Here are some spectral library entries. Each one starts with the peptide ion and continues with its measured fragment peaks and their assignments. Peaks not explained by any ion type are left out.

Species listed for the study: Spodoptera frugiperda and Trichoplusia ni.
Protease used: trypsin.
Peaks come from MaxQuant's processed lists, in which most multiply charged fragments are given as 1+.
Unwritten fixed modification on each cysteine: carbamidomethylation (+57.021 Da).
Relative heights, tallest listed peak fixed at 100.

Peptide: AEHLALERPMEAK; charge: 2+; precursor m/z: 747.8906
> 147.113 ... 3% (y1)
> 218.150 ... 4% (y2)
> 223.156 ... 5% (internal HL-CO)
> 251.150 ... 17% (internal HL)
> 267.111 ... 5% (internal EH)
> 320.139 ... 5% (b3-H2O)
> 338.146 ... 58% (b3)
> 423.235 ... 5% (a4)
> 451.233 ... 6% (b4)
> 522.267 ... 15% (b5)
> 731.381 ... 5% (y6)
> 738.877 ... 6% (precursor-H2O++)
> 860.432 ... 6% (y7)
> 973.514 ... 20% (y8)
> 1044.552 ... 100% (y9)
> 1157.646 ... 40% (y10)
> 1277.664 ... 5% (y11-NH3)
> 1294.692 ... 40% (y11)
Conf.: firm

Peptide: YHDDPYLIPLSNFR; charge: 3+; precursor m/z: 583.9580
> 120.080 ... 2% (immonium F)
> 136.075 ... 6% (immonium Y)
> 183.149 ... 6% (internal IP-CO)
> 211.145 ... 2% (internal IP)
> 301.130 ... 4% (b2)
> 368.123 ... 2% (internal HDD)
> 423.746 ... 1% (y7++)
> 523.262 ... 15% (y4)
> 531.184 ... 8% (b4)
> 628.238 ... 6% (b5)
> 636.349 ... 10% (y5)
> 733.399 ... 100% (y6)
> 791.306 ... 21% (b6)
> 846.489 ... 2% (y7)
> 876.389 ... 7% (a7)
> 904.383 ... 34% (b7)
> 1017.468 ... 4% (b8)
Conf.: firm

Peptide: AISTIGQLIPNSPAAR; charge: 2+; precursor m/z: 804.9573
> 157.134 ... 5% (a2)
> 175.120 ... 2% (y1)
> 185.129 ... 15% (b2)
> 187.144 ... 3% (internal TI-CO)
> 199.181 ... 23% (internal LI-CO)
> 215.139 ... 3% (internal TI)
> 227.175 ... 31% (internal LI)
> 254.150 ... 3% (b3-H2O)
> 299.171 ... 8% (internal IGQ)
> 355.198 ... 17% (b4-H2O)
> 373.208 ... 3% (b4)
> 414.246 ... 4% (y4)
> 468.286 ... 3% (b5-H2O)
> 695.347 ... 9% (y7-NH3)
> 712.373 ... 100% (y7)
> 766.444 ... 3% (b8-H2O)
> 825.460 ... 34% (y8)
> 938.548 ... 30% (y9)
> 1066.601 ... 14% (y10)
> 1123.622 ... 90% (y11)
> 1236.706 ... 11% (y12)
> 1424.790 ... 7% (y14)
Conf.: firm